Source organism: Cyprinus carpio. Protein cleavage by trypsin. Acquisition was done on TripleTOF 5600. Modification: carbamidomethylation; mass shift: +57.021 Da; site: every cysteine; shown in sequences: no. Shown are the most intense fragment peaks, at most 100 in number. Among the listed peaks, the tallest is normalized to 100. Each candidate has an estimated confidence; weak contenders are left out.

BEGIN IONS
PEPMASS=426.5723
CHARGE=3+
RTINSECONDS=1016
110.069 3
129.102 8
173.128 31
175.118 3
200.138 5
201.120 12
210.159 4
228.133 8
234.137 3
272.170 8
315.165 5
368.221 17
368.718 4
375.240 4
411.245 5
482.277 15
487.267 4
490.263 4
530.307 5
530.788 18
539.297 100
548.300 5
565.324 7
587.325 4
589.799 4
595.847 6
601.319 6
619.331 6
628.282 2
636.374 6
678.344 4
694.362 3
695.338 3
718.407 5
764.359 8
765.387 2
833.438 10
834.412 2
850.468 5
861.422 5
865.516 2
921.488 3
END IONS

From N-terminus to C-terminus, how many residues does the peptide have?
Residue count: 11.

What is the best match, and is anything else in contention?
SLNIDVAHRPR (99%)

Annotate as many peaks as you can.
110.069 imm. H, 173.128 a2, 175.118 y1, 200.138 int(LN-CO), 201.120 b2, 228.133 int(LN), 272.170 y2, 315.165 b3, 368.221 y6++, 411.245 y3-NH3, 482.277 y8++, 530.788 y9-NH3++, 539.297 y9++, 548.300 y4-NH3, 565.324 y4, 587.325 y10-NH3++, 595.847 y10++, 619.331 y5-NH3, 636.374 y5, 718.407 y6-NH3, 833.438 y7-NH3, 850.468 y7

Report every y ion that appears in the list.
y1, y2, y4, y5, y6, y7, y8, y9 and y10.

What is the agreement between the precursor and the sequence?
Taking 426.5739 as the calculated m/z, the error equals -3.9 ppm.